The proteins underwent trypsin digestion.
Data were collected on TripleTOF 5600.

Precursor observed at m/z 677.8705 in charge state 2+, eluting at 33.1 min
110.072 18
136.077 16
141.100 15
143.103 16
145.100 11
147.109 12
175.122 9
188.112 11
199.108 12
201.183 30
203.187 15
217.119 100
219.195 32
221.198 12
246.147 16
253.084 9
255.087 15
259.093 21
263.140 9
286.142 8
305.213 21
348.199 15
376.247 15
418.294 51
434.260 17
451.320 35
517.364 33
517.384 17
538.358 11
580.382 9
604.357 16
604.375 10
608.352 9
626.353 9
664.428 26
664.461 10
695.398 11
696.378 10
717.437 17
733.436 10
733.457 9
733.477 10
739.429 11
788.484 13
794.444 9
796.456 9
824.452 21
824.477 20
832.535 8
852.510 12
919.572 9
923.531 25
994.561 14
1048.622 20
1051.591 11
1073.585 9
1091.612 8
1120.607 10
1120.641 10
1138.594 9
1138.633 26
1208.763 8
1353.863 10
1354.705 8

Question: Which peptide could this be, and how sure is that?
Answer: [iTRAQ8plex]-LVFC[Carbamidomethyl]VAGSPT (99%)

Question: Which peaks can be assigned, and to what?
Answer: y2-H2O (199.11) | y2 (217.12) | y3-H2O (286.14) | cleaved tag (305.21) | b1 (418.29) | b2 (517.36) | b3 (664.43) | b4 (824.45) | b5 (923.53) | b6 (994.56) | b7 (1051.59) | b8-H2O (1120.61) | b8 (1138.63)

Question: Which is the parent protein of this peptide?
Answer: Uncharacterized protein (Ahy_B05g074262, A0A444YYD4), residues 153 to 162.

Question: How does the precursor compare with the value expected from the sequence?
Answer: A theoretical m/z of 677.8707 puts the error at -0.4 ppm.

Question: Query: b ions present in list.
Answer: b1, b2, b3, b4, b5, b6, b7 and b8.